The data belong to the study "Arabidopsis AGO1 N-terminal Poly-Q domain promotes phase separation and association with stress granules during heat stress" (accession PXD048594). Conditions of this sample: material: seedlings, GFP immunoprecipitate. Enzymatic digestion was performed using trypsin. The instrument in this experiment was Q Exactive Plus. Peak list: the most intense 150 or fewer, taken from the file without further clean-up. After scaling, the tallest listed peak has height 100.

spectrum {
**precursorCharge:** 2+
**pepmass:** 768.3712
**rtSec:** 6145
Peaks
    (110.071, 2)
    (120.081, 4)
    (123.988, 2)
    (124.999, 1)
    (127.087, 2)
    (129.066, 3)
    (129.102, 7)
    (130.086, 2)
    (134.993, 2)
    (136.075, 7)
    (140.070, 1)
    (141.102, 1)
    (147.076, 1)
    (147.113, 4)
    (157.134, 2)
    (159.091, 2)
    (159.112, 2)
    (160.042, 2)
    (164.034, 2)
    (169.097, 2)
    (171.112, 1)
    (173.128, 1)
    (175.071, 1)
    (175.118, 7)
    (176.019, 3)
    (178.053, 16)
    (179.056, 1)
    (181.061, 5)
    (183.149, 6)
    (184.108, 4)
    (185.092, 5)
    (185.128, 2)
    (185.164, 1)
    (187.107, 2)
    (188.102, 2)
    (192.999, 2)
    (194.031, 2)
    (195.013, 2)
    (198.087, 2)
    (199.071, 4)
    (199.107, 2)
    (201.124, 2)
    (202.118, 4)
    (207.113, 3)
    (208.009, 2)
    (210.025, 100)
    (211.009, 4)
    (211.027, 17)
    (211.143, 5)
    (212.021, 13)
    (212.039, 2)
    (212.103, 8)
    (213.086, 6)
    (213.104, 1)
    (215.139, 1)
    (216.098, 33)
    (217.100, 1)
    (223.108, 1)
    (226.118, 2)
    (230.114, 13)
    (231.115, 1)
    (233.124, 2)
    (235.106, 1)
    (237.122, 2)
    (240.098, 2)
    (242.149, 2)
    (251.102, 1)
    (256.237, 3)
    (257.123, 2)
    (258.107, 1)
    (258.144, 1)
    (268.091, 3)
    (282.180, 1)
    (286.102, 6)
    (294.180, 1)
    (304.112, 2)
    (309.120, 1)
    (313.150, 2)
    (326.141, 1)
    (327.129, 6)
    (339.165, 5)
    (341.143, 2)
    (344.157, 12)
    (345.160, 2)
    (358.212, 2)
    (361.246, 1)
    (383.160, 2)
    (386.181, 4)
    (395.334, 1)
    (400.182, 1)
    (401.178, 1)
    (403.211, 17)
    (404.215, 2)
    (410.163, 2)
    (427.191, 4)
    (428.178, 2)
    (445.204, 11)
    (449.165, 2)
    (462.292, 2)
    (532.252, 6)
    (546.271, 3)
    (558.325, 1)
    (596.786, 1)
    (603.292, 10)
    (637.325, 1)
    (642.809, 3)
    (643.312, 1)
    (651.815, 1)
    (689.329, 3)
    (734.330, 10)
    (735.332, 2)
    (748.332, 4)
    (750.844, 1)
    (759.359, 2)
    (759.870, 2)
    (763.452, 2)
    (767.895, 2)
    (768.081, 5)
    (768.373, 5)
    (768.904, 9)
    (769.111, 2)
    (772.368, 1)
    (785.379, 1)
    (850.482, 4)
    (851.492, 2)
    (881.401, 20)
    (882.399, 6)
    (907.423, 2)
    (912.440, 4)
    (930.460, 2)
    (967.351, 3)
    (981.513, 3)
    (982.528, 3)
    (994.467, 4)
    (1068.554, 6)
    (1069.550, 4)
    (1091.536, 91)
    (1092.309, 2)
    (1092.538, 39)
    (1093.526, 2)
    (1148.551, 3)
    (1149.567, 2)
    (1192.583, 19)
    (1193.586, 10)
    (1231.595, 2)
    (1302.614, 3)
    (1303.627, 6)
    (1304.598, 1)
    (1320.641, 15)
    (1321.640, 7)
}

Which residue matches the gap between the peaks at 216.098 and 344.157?
For a gap of 128.059, the match is glutamine (Q), with residue mass 128.059.

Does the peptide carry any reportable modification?
No, nothing to report.

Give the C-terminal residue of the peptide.
Arginine, i.e. R.

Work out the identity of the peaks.
* 175.118 = y1 +R
* 403.211 = y3 +PM
* 532.252 = y4 +E
* 603.292 = y5 +A
* 734.330 = y6 +M
* 881.401 = y7 +F
* 1091.536 = y9 +PI
* 546.271 = y9++
* 1192.583 = y10 +T
* 1320.641 = y11 +Q
* 216.098 = b2 +SQ
* 344.157 = b3 +Q
* 445.204 = b4 +T
* 386.181 = y3-NH3
* 651.815 = y11-H2O++
* 198.087 = b2-H2O
* 199.071 = b2-NH3
* 326.141 = b3-H2O
* 327.129 = b3-NH3
* 427.191 = b4-H2O
* 428.178 = b4-NH3
* 637.325 = b6-H2O
* 785.379 = b7-NH3
* 188.102 = a2
* 759.359 = precursor-H2O++
* 768.373 = precursor++
* 171.112 = internal TP-CO
* 183.149 = internal PI-CO
* 199.107 = internal TP
* 202.118 = internal QT-CO
* 211.143 = internal PI
* 212.103 = internal QT-H2O
* 230.114 = internal QT
* 257.123 = internal QQ
* 358.212 = internal PIF
* 689.329 = internal PIFMAE
* 120.081 = imm F
* 213.104 = internal QT-H2O iso1
* 217.100 = b2 iso1
* 231.115 = internal QT iso1
* 345.160 = b3 iso1
* 404.215 = y3 iso1
* 735.332 = y6 iso1
* 882.399 = y7 iso1
* 1092.538 = y9 iso1
* 1193.586 = y10 iso1
* 1321.640 = y11 iso1

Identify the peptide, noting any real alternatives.
SQQTPIFMAEPMR, confident, 99%
Another precursor seems to contribute: DSTYSMSSTLTLTK (2+, m/z 767.87): y1 147.113, b3 304.112, y3 361.246, y4 462.292, y7 763.452, y8 850.482, y10 1068.554